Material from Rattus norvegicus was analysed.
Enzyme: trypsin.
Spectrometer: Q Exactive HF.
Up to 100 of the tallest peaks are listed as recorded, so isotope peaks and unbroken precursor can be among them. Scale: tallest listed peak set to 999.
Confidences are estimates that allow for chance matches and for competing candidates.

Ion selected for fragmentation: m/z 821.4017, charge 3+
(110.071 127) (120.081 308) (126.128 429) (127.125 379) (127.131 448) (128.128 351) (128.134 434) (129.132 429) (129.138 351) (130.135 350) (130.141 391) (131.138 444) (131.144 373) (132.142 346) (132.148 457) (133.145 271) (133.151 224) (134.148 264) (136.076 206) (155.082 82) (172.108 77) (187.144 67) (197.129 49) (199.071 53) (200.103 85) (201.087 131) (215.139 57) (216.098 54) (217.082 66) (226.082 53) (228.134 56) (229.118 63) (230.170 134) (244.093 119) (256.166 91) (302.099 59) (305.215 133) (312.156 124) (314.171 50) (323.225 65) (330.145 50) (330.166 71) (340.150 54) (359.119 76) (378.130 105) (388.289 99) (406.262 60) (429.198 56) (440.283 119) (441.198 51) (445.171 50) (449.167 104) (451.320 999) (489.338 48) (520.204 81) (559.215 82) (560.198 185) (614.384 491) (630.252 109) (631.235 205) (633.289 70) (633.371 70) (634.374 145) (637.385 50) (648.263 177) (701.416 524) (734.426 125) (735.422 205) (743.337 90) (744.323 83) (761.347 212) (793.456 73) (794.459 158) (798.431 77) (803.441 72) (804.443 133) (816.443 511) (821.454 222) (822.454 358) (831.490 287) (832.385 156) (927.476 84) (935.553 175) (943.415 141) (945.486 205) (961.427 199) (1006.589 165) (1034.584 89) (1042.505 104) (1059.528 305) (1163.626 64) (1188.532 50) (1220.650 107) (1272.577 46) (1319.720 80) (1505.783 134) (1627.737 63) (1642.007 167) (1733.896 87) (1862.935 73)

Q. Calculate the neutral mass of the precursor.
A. Using (m/z − 1.00728) × 3, the mass is 2461.183 Da.

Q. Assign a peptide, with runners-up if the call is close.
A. QAFDDAIAELDTLNEDSYK[+304.2071]
Est. probability: 99%

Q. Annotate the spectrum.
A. 451.32 is y1, 701.42 is y3, 816.44 is y4, 614.38 is y2, 132.15 is tag reporter, 127.13 is tag reporter, 131.14 is tag reporter, 128.13 is tag reporter, 129.13 is tag reporter, 126.13 is tag reporter, 130.14 is tag reporter, 127.13 is tag reporter, 131.14 is tag reporter, 128.13 is tag reporter, 129.14 is tag reporter, 130.14 is tag reporter, 132.14 is tag reporter, 120.08 is immonium F, 1059.53 is y6, 133.15 is tag reporter, 134.15 is tag reporter, 133.15 is tag reporter, 761.35 is b7, 136.08 is immonium Y, 945.49 is y5, 631.24 is b6-NH3, 961.43 is b9, 560.20 is b5-NH3, 648.26 is b6, 832.39 is b8, 943.42 is b9-H2O, 305.22 is cleaved tag, 201.09 is internal AE, 312.16 is internal LDT-H2O, 244.09 is internal NE, 630.25 is b6-H2O, 378.13 is internal FDD, 1042.51 is y6-NH3, 449.17 is internal AFDD, 256.17 is internal AIA, 743.34 is b7-H2O, 200.10 is b2, 927.48 is y5-H2O, 744.32 is b7-NH3, 559.22 is b5-H2O, 172.11 is a2, 798.43 is y4-H2O, 359.12 is internal NED, 330.17 is internal LDT, 187.14 is internal TL-CO, 217.08 is internal DT, 229.12 is internal LD, 302.10 is internal DDA, 215.14 is internal TL, 228.13 is internal LN, 429.20 is internal AELD, 216.10 is internal NE-CO, 226.08 is internal NE-H2O, 199.07 is internal DT-H2O, 445.17 is b4-NH3, 314.17 is internal IAE, 330.15 is b3-NH3, 197.13 is internal TL-H2O, 1272.58 is b12-H2O

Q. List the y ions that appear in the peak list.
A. y1, y2, y3, y4, y5 and y6.

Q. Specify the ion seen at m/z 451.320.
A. The signal at m/z 451.320 is annotated y1: the last residue (K), charge 1+.

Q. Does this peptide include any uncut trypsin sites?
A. Count: 0.